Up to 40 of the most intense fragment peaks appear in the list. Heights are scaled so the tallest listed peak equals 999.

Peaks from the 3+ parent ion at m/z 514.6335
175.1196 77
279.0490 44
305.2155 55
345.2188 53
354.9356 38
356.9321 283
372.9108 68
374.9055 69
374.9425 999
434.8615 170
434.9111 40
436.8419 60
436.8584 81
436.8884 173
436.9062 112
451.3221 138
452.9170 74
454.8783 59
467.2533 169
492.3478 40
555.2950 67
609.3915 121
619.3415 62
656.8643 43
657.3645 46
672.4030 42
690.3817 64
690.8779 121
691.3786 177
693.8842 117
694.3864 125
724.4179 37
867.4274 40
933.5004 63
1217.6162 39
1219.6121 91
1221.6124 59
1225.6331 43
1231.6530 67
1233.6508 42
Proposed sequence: [+304.2071]-RLDEDSAK[+304.2071], probable, 90%
Modifications: a TMTpro tag on the N-terminus and a TMTpro tag on K8
Elemental formula: C53[13C]14H114N14[15N]4O22
Theoretical neutral mass: 1540.8706 Da
Precursor error: +5.2 ppm
Intensity explained: 16%
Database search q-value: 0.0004
Protein: Liprin-alpha-3 (Ppfia3, P60469)
Residues: 1115-1122
Taxon: Mus musculus
Order not shown by the fragments: R1-D3, S6-A7
Peaks accounted for:
467.2533,b5++
451.3221,y1
609.3915,y3
933.5004,b5
305.2155,whole tag
345.2188,b3++
672.4030,b3-NH3
724.4179,y4

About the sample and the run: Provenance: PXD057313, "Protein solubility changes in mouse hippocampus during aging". In terms of species, the sample is from Mus musculus. Sample details: run type: fraction series; material: hippocampus; fraction: 34. Digest: trypsin. Run on Orbitrap Exploris 480, fragmented with HCD.